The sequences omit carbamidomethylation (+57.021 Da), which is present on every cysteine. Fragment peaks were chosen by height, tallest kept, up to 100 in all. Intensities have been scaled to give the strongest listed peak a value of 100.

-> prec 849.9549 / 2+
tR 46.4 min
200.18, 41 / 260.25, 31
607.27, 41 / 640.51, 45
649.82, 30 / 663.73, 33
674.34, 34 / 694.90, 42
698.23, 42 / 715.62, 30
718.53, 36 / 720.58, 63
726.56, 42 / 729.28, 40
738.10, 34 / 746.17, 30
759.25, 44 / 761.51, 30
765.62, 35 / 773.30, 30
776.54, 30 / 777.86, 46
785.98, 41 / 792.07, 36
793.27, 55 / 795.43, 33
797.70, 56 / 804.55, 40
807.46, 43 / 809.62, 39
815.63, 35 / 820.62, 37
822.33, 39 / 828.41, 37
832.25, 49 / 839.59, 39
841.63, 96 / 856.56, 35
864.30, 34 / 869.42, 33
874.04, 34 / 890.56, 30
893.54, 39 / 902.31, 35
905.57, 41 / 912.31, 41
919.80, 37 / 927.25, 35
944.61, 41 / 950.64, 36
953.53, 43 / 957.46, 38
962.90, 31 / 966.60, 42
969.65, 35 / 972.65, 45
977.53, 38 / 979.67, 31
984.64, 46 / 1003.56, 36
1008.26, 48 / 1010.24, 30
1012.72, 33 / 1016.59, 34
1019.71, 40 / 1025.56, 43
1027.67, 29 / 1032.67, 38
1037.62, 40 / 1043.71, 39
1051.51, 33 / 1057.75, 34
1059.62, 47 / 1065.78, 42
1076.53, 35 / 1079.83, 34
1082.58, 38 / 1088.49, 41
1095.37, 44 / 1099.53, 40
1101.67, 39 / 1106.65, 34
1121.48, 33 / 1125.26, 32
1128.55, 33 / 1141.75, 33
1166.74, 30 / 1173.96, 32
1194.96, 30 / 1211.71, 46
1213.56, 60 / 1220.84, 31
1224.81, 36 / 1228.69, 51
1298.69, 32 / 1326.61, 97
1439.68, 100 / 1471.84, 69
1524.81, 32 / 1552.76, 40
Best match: NINEDETRSPGILIK
Estimated probability: 0.98
Mods: none
Formula: C72H123N21O26
Mass error: +0.3 ppm
Share of listed intensity explained: 14%
Protein's organism: Pogona vitticeps
Neutral mass: 1697.895 Da
Interpreted peaks: 260.25 is y2 | 640.51 is y6 | 984.64 is y9 | 1228.69 is y11 | 1471.84 is y13 | 1213.56 is b11 | 1326.61 is b12 | 1439.68 is b13 | 1552.76 is b14 | 200.18 is a2

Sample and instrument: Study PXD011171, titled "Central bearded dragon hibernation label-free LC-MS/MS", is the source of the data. The sample was taken from Pogona vitticeps. Tissue homogenized in RIPA buffer with protease inhibitors, trypsin digestion, nanoLC C18 60 min gradient, Orbitrap Fusion Lumos positive DDA, HCD with ion-trap MS2, label-free quantification, Mascot search. The protease here was trypsin. Acquired on Orbitrap Fusion Lumos. The fragment scans are low resolution (about ±0.5 m/z).